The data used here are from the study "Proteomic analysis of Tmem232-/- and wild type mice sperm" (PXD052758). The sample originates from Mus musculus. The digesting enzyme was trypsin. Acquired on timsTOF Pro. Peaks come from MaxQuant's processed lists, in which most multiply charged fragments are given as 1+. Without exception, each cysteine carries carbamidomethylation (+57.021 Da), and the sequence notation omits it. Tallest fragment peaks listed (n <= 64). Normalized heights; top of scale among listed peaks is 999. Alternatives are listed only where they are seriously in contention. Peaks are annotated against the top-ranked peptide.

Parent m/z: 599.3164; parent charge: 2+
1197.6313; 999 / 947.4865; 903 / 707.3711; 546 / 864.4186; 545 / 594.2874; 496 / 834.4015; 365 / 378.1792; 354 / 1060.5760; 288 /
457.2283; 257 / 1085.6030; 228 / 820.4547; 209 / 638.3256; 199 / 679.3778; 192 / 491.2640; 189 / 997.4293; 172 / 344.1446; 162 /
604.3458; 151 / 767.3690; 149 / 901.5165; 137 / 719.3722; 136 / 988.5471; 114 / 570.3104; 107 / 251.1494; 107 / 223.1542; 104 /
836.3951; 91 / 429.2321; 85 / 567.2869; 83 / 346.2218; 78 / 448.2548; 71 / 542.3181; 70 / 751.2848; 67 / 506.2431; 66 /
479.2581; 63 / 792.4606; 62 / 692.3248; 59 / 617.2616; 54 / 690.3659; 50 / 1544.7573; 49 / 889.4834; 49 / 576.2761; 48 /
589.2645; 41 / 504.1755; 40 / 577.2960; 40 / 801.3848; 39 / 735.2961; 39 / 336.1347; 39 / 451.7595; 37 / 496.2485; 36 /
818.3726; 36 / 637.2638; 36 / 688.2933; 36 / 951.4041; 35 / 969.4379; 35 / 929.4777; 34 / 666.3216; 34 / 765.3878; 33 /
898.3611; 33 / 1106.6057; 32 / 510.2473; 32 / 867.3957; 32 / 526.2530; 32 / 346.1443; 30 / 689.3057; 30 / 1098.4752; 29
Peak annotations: 378.1792 y3 | 491.2640 y4 | 604.3458 y5 | 719.3722 y6 | 834.4015 y7 | 947.4865 y8 | 1060.5760 y9 | 251.1494 b2 | 479.2581 b4 | 594.2874 b5 | 707.3711 b6 | 820.4547 b7 | 929.4777 y8-H2O | 346.2218 b3-H2O | 576.2761 b5-H2O | 223.1542 a2 | 679.3778 a6 | 792.4606 a7 | 1197.6313 p | 344.1446 internal-LDD | 457.2283 internal-ILDD
Candidate sequences:
1) HILDDIICAK 0.99
Chemical formula: C52H88N14O16S
Calculated mass: 1196.6223 Da
Precursor mass error: -3.4 ppm
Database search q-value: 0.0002
Protein: Sperm acrosome-associated protein 5 (Spaca5, A2AE20)
Location: 107-116
Observed mass: 1196.618 Da
Residues whose order the peaks leave open: C8-K10